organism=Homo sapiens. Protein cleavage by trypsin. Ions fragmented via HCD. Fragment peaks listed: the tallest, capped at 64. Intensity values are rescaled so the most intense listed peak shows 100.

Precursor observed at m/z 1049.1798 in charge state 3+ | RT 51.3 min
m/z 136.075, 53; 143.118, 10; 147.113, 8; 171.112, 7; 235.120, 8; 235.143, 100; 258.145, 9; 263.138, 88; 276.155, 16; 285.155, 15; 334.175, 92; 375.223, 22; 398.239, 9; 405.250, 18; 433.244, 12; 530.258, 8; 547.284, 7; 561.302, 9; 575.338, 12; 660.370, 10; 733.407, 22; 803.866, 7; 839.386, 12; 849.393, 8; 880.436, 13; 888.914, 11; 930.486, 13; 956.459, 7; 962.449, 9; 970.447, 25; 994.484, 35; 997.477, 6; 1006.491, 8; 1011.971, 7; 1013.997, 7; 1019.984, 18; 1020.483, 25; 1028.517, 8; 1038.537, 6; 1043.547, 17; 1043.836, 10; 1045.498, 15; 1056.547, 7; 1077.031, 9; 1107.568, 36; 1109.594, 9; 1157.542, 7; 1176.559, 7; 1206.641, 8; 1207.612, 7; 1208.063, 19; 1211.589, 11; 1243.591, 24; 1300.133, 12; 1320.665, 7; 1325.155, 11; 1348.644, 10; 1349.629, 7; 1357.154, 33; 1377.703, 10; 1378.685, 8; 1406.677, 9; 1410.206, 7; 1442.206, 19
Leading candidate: YVAVNLATSHPHYDEAGNVLNM(+15.99)GTSIVEK
ID confidence: 99%
Modified residues: oxidation on M22
Formula: C137H213N37O46S
Monoisotopic mass: 3144.5186 Da
Error: -0.3 ppm
Matched intensity: 84%
Source protein: Beta,beta-carotene 15,15'-dioxygenase (BCO1, Q9HAY6)
Position in protein: 163-191
Species: Homo sapiens
Stretches of unproven order: Y1-V2, S9-H10, P11-E15, G23-T24, S25-I26
Fragment assignments:
235.14: a2
334.18: b3
263.14: b2
136.08: Imm-Y
1107.57: y10
994.48: y9
1357.15: y25++
970.45: b18++
1020.48: b19++ isotope
1243.59: y23++
375.22: y3
733.41: y7
1442.21: y27++
1208.06: y22++
1019.98: b19++
405.25: a4
276.16: y2
285.16: internal-AVN
1045.50: y19++
880.44: y8
930.49: y9-CH4SO
1300.13: y24++
433.24: b4
575.34: y5
1211.59: y23-CH4SO++
1348.64: y25-NH3++
660.37: b6
1377.70: y13
143.12: internal-VA-CO
258.15: y2-H2O
398.24: internal-AVNL
1406.68: y26++
530.26: b5-NH3
147.11: y1
849.39: b15++
235.12: internal-HP
1206.64: y11
1056.55: b10
1157.54: y21++
1410.21: y27-CH4SO++
171.11: internal-VA
547.28: b5
1320.67: y12
1038.54: b10-H2O